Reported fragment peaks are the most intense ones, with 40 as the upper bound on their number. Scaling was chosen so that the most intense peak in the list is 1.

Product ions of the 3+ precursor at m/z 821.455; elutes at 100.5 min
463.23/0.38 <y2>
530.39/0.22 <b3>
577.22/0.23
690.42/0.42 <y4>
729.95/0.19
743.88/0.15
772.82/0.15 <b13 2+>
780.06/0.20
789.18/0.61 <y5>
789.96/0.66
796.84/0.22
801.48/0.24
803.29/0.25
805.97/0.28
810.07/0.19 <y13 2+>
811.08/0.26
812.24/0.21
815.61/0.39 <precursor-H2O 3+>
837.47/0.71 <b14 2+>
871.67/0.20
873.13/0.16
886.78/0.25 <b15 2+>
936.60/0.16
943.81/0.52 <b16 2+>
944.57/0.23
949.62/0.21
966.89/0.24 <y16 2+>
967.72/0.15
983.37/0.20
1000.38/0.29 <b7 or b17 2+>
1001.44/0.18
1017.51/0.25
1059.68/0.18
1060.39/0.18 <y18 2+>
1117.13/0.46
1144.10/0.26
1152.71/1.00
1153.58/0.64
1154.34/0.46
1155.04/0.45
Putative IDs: {"[TMT6plex]-NSVSINRPAMSASEVNISK[TMT6plex]": "firm, 99%"}
Mods: a TMT 6/10/11-plex tag on the N-terminus and a TMT 6/10/11-plex tag on K19; Chemical formula: C98[13C]8H182N28[15N]2O34S; Intensity explained: 36%; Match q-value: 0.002; Neutral mass: 2461.343 Da

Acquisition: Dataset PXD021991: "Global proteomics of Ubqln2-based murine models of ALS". Species listed for the study: Homo sapiens and Mus musculus. The sample: material: hippocampus; tmt channels: Ubqln2 knockout and wild type littermates mixed; method: TMT10-plex SPS-MS3, Orbitrap Fusion; fraction: 8. Protease used: trypsin. Fragmentation mode: CID. Expect fragment mass errors of up to 0.5 m/z.